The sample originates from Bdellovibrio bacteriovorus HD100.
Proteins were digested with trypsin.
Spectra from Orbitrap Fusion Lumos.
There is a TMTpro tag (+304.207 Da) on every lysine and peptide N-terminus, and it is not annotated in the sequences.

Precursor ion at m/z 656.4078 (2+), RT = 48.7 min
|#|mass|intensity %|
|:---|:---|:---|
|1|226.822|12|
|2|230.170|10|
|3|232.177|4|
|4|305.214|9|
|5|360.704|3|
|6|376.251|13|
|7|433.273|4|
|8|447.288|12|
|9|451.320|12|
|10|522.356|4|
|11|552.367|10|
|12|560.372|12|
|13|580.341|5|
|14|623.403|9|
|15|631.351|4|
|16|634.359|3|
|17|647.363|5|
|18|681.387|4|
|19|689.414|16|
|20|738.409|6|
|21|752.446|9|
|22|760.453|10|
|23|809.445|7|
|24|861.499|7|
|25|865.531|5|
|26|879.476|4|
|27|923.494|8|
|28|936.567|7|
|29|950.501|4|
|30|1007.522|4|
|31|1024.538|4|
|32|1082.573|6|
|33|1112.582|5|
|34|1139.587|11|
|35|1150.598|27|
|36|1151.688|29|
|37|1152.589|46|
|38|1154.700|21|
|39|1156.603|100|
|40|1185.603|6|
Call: AALEATK
Confidence in the match: high
Theoretical neutral mass: 1310.8055 Da
Error: -3.4 ppm
Intensity explained: 28%
Bond coverage: 6 of 6
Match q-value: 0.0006
Taxon: Bdellovibrio bacteriovorus
Observed mass: 1310.801 Da
Peak annotations:
b4	689.414
b1	376.251
b2	447.288
b3	560.372
y1	451.320
b5	760.453
y2	552.367
y3	623.403
y4	752.446
intact tag	305.214
b6	861.499
y6	936.567
y5	865.531
y5 2+	433.273